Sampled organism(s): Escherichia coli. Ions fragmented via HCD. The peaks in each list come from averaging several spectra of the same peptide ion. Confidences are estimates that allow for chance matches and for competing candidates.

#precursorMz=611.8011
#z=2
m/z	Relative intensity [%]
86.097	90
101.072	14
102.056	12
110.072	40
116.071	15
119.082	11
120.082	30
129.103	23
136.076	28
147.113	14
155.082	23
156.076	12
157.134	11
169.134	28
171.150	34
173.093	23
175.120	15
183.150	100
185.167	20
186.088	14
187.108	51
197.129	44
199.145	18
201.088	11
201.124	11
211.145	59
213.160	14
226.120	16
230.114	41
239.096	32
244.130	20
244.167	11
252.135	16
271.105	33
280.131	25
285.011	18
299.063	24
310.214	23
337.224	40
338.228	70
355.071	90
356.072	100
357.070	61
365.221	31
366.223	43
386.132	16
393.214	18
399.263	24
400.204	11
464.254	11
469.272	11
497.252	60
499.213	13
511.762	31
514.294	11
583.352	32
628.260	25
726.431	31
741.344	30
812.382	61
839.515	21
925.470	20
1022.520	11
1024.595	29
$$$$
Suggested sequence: EAPLAIELDHD
Match probability: 99%
Elemental formula: C53H83N13O20; Calculated monoisotopic mass: 1221.5877 Da; Share of listed intensity explained: 24%; Cleavages seen: 8 of 10
Annotation:
| m/z | ion |
|---|---|
| 86.097 | immonium L/I |
| 102.056 | a1 |
| 110.072 | immonium H |
| 173.093 | a2 |
| 201.088 | b2 |
| 271.105 | y2 |
| 280.131 | b3-18 |
| 386.132 | y3 |
| 393.214 | b4-18 |
| 464.254 | b5-18 |
| 499.213 | y4 |
| 511.762 | y9(2+) |
| 628.260 | y5 |
| 741.344 | y6 |
| 812.382 | y7 |
| 925.470 | y8 |
| 1022.520 | y9 |